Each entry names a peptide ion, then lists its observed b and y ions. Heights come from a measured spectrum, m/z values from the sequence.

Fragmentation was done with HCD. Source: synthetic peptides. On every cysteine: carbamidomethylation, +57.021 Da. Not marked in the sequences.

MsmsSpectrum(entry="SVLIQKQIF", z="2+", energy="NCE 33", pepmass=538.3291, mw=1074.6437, ions=[(910.57,6,"b8"),(889.55,14,"y7"),(797.49,49,"b7"),(776.47,15,"y6"),(669.43,7,"b6"),(663.38,24,"y5"),(541.33,7,"b5"),(535.32,29,"y4"),(413.28,8,"b4"),(407.23,7,"y3"),(300.19,54,"b3"),(279.17,8,"y2"),(187.11,100,"b2"),(166.09,44,"y1")])

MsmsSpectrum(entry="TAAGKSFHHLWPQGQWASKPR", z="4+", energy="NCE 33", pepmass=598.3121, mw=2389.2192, ions=[(1236.63,13,"b11"),(1154.61,15,"y10"),(1057.55,9,"y9"),(1050.55,8,"b10"),(981.50,4,"y16^2"),(937.46,8,"b9"),(929.50,35,"y8"),(872.47,11,"y7"),(823.91,24,"b15^2"),(800.40,30,"b8"),(795.92,9,"y13^2"),(759.88,15,"b14^2"),(744.42,70,"y6"),(740.05,17,"y19^3"),(731.37,17,"b13^2"),(727.39,13,"y12^2"),(716.37,3,"y18^3"),(670.85,21,"y11^2"),(667.34,8,"b12^2"),(663.35,7,"b7"),(618.82,29,"b11^2"),(611.64,3,"b16^3"),(577.81,76,"y10^2"),(558.34,100,"y5"),(530.95,5,"y13^3"),(529.28,7,"y9^2"),(525.78,21,"b10^2"),(487.30,72,"y4"),(469.24,17,"b9^2"),(465.25,5,"y8^2"),(429.25,4,"b5"),(400.27,10,"y3"),(372.71,11,"y6^2"),(279.67,10,"y5^2"),(272.17,39,"y2"),(244.13,7,"b3"),(175.12,15,"y1"),(173.09,55,"b2")])

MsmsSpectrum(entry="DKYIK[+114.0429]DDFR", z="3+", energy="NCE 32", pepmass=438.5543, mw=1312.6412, ions=[(907.46,5,"y6"),(794.38,11,"y5"),(762.41,7,"b5"),(552.24,81,"y4"),(520.28,21,"b4"),(437.21,35,"y3"),(407.19,34,"b3"),(397.69,8,"y5^2"),(322.19,100,"y2"),(244.13,27,"b2"),(175.12,44,"y1")])

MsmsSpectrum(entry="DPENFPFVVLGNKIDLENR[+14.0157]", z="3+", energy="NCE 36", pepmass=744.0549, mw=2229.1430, ions=[(1284.73,60,"y11"),(1185.66,75,"y10"),(1072.57,100,"y9"),(1015.55,13,"y8"),(901.51,12,"y7"),(888.00,11,"y15^2"),(814.46,73,"y14^2"),(773.42,59,"y6"),(692.40,16,"y12^2"),(660.33,73,"y5"),(642.87,17,"y11^2"),(603.24,14,"b5"),(545.30,43,"y4"),(456.17,36,"b4"),(342.13,37,"b3"),(303.18,19,"y2"),(213.09,54,"b2"),(189.13,14,"y1")])

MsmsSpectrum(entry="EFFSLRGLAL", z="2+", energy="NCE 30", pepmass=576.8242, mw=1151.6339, ions=[(1023.60,3,"y9"),(1021.55,13,"b9"),(950.51,15,"b8"),(876.53,100,"y8"),(837.43,4,"b7"),(780.40,3,"b6"),(729.46,81,"y7"),(642.43,22,"y6"),(529.35,20,"y5"),(512.30,2,"y9^2"),(438.77,4,"y8^2"),(424.19,3,"b3"),(316.22,2,"y3"),(277.12,35,"b2"),(203.14,45,"y2"),(132.10,41,"y1")])

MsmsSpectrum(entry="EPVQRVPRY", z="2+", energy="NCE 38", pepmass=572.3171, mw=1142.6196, ions=[(818.46,1,"y6"),(806.45,2,"b7"),(709.40,3,"b6"),(690.40,1,"y5"),(610.33,5,"b5"),(534.30,20,"y4"),(507.80,100,"y8^2"),(481.78,70,"b8^2"),(459.27,4,"y7^2"),(435.24,25,"y3"),(409.74,3,"y6^2"),(338.18,2,"y2"),(227.10,3,"b2"),(182.08,7,"y1")])

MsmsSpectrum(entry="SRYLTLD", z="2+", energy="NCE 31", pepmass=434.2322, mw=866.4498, ions=[(734.42,16,"b6"),(621.34,100,"b5"),(520.29,30,"b4"),(407.20,14,"b3"),(311.17,7,"b5^2"),(247.13,18,"y2"),(244.14,12,"b2"),(134.04,50,"y1")])

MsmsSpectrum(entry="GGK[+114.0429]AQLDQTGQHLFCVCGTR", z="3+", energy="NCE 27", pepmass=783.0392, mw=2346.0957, ions=[(1435.66,6,"y12"),(1334.61,9,"y11"),(1149.53,18,"y9"),(1013.50,13,"b9"),(1012.47,22,"y8"),(995.96,100,"y17^2"),(960.45,65,"y16^2"),(899.39,40,"y7"),(896.42,60,"y15^2"),(878.42,12,"b15^2"),(839.87,38,"y14^2"),(782.36,87,"y13^2"),(752.32,22,"y6"),(718.33,14,"y12^2"),(669.37,11,"b6"),(668.32,10,"b12^2"),(667.81,10,"y11^2"),(592.29,6,"y5"),(575.27,11,"y9^2"),(556.28,9,"b5"),(493.22,9,"y4"),(428.23,30,"b4"),(357.19,56,"b3"),(175.12,13,"y1")])